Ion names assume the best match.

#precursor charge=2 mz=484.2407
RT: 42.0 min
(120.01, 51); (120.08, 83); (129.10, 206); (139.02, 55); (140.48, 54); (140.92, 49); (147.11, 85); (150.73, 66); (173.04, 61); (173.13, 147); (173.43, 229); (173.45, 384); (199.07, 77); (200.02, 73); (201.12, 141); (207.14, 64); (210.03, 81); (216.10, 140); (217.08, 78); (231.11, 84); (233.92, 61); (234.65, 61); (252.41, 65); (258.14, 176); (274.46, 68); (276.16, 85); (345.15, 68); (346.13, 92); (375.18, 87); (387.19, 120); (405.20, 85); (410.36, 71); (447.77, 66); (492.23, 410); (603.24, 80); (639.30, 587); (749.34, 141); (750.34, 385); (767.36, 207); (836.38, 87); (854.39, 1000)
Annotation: 147.11 = y1 +K; 276.16 = y2 +E; 405.20 = y3 +E; 492.23 = y4 +S; 639.30 = y5 +F; 767.36 = y6 +Q; 854.39 = y7 +S; 201.12 = b2 +IS; 129.10 = y1-H2O; 258.14 = y2-H2O; 387.19 = y3-H2O; 749.34 = y6-H2O; 750.34 = y6-NH3; 375.18 = y6-H2O++; 836.38 = y7-H2O; 173.13 = a2; 199.07 = internal SE-H2O; 216.10 = internal SQ; 217.08 = internal SE; 120.08 = imm F
Matches:
- ISQFSEEK (prob. 0.99)
Mods: none
Mass error: +1.1 ppm
Cleavages seen: 7 of 7
Source protein: Centrosomal protein of 85 kDa-like (Cep85l, A0A1W2P884)
Organism: Mus musculus
Precursor neutral mass: 966.467 Da

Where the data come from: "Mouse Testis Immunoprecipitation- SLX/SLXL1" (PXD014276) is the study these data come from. The biological source of the sample is Mus musculus. Experimental condition: material: testis lysate; treatment: SLX/SLXL1 antibody immunoprecipitation. The proteins were cleaved with trypsin. Fragmented using HCD.